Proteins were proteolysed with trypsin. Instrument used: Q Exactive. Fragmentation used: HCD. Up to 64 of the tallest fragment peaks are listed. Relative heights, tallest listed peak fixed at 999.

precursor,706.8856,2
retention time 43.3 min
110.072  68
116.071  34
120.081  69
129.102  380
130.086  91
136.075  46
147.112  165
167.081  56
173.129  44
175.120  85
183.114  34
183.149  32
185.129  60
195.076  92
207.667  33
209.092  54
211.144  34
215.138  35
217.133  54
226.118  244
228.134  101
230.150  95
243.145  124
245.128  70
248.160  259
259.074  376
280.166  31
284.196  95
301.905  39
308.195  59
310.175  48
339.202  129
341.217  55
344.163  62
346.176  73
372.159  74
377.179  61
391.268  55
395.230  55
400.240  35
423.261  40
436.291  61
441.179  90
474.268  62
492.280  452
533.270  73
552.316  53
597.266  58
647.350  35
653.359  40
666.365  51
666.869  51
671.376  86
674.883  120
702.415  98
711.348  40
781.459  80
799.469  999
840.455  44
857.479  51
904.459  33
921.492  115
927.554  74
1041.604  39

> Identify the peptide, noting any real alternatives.
[-17.0265]-QM[+15.9949]LNKPPLPFTK - very strong, 99%

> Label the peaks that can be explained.
799.469  y7
492.280  y4
129.102  y1-H2O
259.074  b2
248.160  y2
147.112  y1
243.145  int. NK
674.883  parent-CH4SO²⁺
921.492  b8
228.134  int. LN
702.415  y6
230.150  y2-H2O
195.076  b2-CH4SO
130.086  y1-NH3
781.459  y7-H2O
372.159  b3
346.176  int. PFT
245.128  int. PF
120.081  Imm-F
344.163  a3
474.268  y4-H2O
436.291  int. KPPL
308.195  int. PPL
597.266  b5-NH3
395.230  y3
217.133  int. PF-CO
552.316  int. PPLPF
711.348  b6
1041.604  y9
400.240  y7²⁺
647.350  b6-CH4SO
211.144  int. PL
904.459  b8-NH3
183.149  int. PL-CO

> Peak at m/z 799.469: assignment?
That peak, m/z 799.469, is y7: the last 7 residues (PPLPFTK), charge 1+.

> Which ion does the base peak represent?
Peak at m/z 799.469, assigned y7: the last 7 residues (PPLPFTK), charge 1+.